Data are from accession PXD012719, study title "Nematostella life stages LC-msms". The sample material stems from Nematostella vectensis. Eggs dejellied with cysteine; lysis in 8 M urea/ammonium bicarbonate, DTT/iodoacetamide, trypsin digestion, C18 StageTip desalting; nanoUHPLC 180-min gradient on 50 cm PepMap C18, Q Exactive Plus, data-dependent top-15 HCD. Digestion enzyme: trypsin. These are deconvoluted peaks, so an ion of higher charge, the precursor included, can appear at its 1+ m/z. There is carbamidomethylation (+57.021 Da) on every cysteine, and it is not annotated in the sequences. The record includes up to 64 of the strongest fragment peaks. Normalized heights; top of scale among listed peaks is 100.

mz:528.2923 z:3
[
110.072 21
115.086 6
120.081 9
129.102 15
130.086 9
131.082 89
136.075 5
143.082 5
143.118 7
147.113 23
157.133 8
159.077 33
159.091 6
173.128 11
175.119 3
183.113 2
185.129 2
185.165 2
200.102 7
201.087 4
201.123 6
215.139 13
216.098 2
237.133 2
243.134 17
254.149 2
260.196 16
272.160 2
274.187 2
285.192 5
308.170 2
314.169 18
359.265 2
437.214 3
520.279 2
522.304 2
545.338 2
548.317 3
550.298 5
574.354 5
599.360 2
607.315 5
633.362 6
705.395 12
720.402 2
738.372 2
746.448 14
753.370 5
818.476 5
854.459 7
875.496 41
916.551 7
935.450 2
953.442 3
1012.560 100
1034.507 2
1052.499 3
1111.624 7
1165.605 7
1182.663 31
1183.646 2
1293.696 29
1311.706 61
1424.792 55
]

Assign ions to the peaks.
m/z 110.072: imm. H
m/z 129.102: y1-H2O
m/z 130.086: y1-NH3
m/z 131.082: a2
m/z 147.113: y1
m/z 157.133: internal-AI-CO
m/z 159.077: b2
m/z 185.129: internal-AI
m/z 201.087: internal-EA
m/z 215.139: internal-IE-CO
m/z 216.098: internal-SQ
m/z 237.133: internal-VH
m/z 243.134: internal-IE
m/z 254.149: b3-H2O
m/z 260.196: y2
m/z 272.160: b3
m/z 308.170: internal-AVH
m/z 314.169: internal-AIE
m/z 359.265: y3
m/z 437.214: internal-EAVH
m/z 574.354: y5
m/z 705.395: y6
m/z 818.476: y7
m/z 875.496: y8
m/z 1012.560: y9
m/z 1111.624: y10
m/z 1182.663: y11
m/z 1293.696: y12-H2O
m/z 1311.706: y12
m/z 1424.792: y13

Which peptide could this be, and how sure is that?
SAIEAVHGLMSQVIK (confidence 0.99)